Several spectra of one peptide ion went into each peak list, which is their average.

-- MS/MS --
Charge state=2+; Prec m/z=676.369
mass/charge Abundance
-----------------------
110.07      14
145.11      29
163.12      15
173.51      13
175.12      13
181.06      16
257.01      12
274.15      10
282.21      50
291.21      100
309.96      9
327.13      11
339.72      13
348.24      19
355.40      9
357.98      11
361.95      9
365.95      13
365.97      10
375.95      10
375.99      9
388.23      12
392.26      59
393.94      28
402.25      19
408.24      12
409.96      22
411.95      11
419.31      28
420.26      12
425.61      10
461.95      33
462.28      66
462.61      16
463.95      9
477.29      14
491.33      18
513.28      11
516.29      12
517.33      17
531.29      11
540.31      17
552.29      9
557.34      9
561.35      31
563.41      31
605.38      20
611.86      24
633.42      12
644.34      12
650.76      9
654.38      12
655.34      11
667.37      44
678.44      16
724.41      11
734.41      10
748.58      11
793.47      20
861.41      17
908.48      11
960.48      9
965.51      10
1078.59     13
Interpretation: (+144.10)-ELGSSENVTK(+144.10)
Assignment confidence: 0.99
Alternative assignments: none
Calculated mass: 1350.7234 Da | Share of listed intensity explained: 31% | Bonds covered: 9 of 9 | Stretches of unproven order: none
Marked peaks: y1 at 291.21 | y2 at 392.26 | y3 at 491.33 | y4 at 605.38 | y5 at 734.41 | y7 at 908.48 | y8 at 965.51 | y9 at 1078.59 | b1 at 274.15 | b4 at 531.29 | b7 at 861.41 | b8 at 960.48 | b4-H2O at 513.28 | p-H2O^2 at 667.37 | tag ion at 145.11

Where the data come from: The sample material stems from Plasmodium falciparum. The data were collected using HCD fragmentation.